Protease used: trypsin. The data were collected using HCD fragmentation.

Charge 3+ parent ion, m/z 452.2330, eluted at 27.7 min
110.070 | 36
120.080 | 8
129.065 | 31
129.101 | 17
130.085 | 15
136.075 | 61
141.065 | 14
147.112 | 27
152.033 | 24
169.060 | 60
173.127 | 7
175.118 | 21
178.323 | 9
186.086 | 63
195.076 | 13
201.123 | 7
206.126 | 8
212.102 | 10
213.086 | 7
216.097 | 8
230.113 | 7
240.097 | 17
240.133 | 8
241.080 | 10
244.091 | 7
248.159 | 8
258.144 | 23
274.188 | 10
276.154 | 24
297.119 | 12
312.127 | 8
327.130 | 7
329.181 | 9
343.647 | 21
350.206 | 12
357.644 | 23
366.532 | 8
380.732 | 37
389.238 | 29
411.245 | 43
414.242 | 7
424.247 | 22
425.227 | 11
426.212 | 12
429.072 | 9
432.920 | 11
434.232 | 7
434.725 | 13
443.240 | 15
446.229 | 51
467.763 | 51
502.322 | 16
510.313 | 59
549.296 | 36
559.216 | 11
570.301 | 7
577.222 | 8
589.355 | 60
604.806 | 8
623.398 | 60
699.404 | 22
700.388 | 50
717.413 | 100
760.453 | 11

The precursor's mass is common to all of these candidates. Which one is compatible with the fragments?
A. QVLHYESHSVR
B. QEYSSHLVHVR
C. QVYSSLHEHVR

QEYSSHLVHVR, labeled B. Looking at matched b and y ions, we get 2 for A, 11 for B and 4 for C.

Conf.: 99%
Peaks accounted for: 110.070 Imm-H; 136.075 Imm-Y; 175.118 y1; 206.126 y3^2+; 230.113 a2; 240.097 b2-H2O; 241.080 b2-NH3; 274.188 y2; 312.127 SSH internal; 357.644 b6-H2O^2+; 366.532 y9^3+; 380.732 y6^2+; 411.245 y3; 424.247 y7^2+; 446.229 precursor-H2O^3+; 467.763 y8^2+; 510.313 y4; 549.296 y9^2+; 577.222 b5-H2O; 604.806 y10-H2O^2+; 623.398 y5; 760.453 y6